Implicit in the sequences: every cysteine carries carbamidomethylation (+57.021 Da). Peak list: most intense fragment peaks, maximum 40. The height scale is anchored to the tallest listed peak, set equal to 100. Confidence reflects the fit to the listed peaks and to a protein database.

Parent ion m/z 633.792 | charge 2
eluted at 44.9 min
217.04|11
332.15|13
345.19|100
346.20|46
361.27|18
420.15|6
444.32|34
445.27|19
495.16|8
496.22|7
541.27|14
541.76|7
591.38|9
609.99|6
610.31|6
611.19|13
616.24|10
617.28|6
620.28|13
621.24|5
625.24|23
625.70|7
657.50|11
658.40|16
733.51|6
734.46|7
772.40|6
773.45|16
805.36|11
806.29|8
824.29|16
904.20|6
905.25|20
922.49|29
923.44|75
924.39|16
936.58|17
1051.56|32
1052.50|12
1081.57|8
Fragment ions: y3 +PTK at 345.19; y4 +V at 444.32; y7 +GGV at 657.50; y8 +D at 772.40; b2 +SE at 217.04; b3 +D at 332.15; b4 +Y at 495.16; b5 +D at 610.31; b9 at 922.49; b8-18 at 805.36
Peptide: SEDYDGGVVPTK
Confidence: 99%
Modified residues: none
Elemental formula: C54H83N13O22
Explained intensity: 33%
Bonds covered: 6 of 11
Order not shown by the fragments: S1-E2, G6-V8, P10-K12

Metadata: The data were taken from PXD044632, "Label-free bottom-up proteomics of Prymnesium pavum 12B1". Sample source (organism): Prymnesium parvum. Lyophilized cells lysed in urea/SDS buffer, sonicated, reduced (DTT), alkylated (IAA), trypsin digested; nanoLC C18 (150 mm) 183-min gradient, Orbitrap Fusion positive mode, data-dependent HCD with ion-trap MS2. Conditions of this sample: strain: 12B1; material: lyophilized cell pellet; extract: tryptic peptides (urea/SDS lysate). The digestion used trypsin. Setup: Orbitrap Fusion, CID. Low-resolution MS/MS; allow 0.5 m/z on fragment masses.